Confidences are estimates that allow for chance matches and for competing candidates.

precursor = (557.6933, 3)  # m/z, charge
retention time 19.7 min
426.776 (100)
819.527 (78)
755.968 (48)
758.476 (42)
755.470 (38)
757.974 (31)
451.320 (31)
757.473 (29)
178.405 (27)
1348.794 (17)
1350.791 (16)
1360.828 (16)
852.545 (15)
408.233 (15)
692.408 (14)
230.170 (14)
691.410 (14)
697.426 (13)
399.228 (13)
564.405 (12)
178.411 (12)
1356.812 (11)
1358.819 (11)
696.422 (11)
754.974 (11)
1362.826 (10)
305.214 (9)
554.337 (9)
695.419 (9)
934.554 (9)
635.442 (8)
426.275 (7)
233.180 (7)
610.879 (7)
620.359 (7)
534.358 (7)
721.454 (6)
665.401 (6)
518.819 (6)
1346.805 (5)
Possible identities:
1. [+304.2071]-K[+304.2071]DPSALK[+304.2071] (99%)
PTMs: a TMTpro tag on the N-terminus, a TMTpro tag on K1 and a TMTpro tag on K7 | Calculated monoisotopic mass: 1670.0548 Da | Cleavages seen: 5 of 6 | Neutral mass: 1670.058 Da
Interpreted peaks: cleaved tag (305.21), b2++ (426.78), y1 (451.32), b4++ (518.82), b5++ (554.34), y2 (564.41), b6++ (610.88), y3 (635.44), y5 (819.53), b2 (852.55), y6 (934.55)

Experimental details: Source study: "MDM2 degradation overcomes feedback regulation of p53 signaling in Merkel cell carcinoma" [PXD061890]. The sample derives from Homo sapiens. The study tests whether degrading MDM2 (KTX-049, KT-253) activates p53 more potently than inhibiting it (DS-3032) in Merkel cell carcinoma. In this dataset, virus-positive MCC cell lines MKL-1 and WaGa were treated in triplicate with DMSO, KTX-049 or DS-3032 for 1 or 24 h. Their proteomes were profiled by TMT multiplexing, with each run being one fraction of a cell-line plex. Protease: trypsin. Instrument used: Orbitrap Fusion Lumos. Fragmentation used: HCD.